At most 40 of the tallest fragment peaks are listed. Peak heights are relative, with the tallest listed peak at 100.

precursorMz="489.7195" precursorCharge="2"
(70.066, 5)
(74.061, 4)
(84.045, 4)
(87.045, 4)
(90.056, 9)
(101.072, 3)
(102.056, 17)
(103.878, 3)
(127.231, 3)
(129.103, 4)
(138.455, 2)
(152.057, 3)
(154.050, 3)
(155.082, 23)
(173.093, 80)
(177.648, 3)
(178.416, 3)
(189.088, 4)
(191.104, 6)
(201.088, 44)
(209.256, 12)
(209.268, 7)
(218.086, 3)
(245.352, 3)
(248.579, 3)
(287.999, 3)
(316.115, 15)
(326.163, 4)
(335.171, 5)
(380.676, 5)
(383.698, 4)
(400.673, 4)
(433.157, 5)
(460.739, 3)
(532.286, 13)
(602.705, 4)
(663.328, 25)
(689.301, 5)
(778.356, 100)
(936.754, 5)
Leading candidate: AEDMNRATA (confidence 0.99)
Mods: none | Formula: C37H63N13O16S | Theoretical neutral mass: 977.4236 Da | Explained intensity: 71% | Bond coverage: 5 of 8 | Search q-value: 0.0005 | Protein: Laminin subunit alpha-4 (LAMA4, Q16363) | Residues: 502-510
Ion assignments:
(70.066, 5) "unknown"
(74.061, 4) "imm(T)"
(84.045, 4) "imm(E-H2O)"
(87.045, 4) "unknown"
(90.056, 9) "y1"
(101.072, 3) "unknown"
(102.056, 17) "imm(E)"
(103.878, 3) "unknown"
(127.231, 3) "unknown"
(129.103, 4) "unknown"
(138.455, 2) "unknown"
(152.057, 3) "unknown"
(154.050, 3) "unknown"
(155.082, 23) "unknown"
(173.093, 80) "a2"
(177.648, 3) "unknown"
(178.416, 3) "unknown"
(189.088, 4) "unknown"
(191.104, 6) "y2"
(201.088, 44) "b2"
(209.256, 12) "unknown"
(209.268, 7) "unknown"
(218.086, 3) "unknown"
(245.352, 3) "unknown"
(248.579, 3) "unknown"
(287.999, 3) "unknown"
(316.115, 15) "b3"
(326.163, 4) "unknown"
(335.171, 5) "unknown"
(380.676, 5) "y7-H2O^2"
(383.698, 4) "unknown"
(400.673, 4) "unknown"
(433.157, 5) "unknown"
(460.739, 3) "unknown"
(532.286, 13) "y5"
(602.705, 4) "unknown"
(663.328, 25) "y6"
(689.301, 5) "unknown"
(778.356, 100) "y7"
(936.754, 5) "unknown"

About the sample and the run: This sample is of Homo sapiens origin. The peptides went into the measurement without being digested by a protease. The spectra were recorded on Q Exactive HF.